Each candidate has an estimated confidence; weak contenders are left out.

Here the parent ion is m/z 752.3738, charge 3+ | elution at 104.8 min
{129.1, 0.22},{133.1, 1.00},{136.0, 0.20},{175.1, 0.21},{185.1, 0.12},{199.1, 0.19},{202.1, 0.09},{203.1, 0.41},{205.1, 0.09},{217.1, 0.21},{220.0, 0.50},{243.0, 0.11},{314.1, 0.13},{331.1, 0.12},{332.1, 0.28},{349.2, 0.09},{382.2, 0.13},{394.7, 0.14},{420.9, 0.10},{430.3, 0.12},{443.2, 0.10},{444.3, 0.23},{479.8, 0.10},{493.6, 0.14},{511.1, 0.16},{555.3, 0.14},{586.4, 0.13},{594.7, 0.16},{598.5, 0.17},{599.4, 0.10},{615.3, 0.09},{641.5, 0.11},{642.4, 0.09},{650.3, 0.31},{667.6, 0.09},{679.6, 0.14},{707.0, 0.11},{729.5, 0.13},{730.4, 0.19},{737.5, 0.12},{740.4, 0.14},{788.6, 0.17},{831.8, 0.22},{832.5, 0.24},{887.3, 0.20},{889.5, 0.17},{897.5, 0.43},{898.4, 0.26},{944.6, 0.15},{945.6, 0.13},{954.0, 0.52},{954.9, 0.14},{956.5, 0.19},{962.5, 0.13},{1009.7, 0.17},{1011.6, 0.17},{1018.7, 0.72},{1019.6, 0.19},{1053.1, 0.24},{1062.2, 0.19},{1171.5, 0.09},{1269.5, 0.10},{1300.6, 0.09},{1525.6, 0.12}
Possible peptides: none found
Neutral mass: 2254.100 Da

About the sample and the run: Proteins were digested with trypsin. Instrument: Orbitrap Fusion; fragmentation: HCD. Fragment tolerance: 0.5 m/z.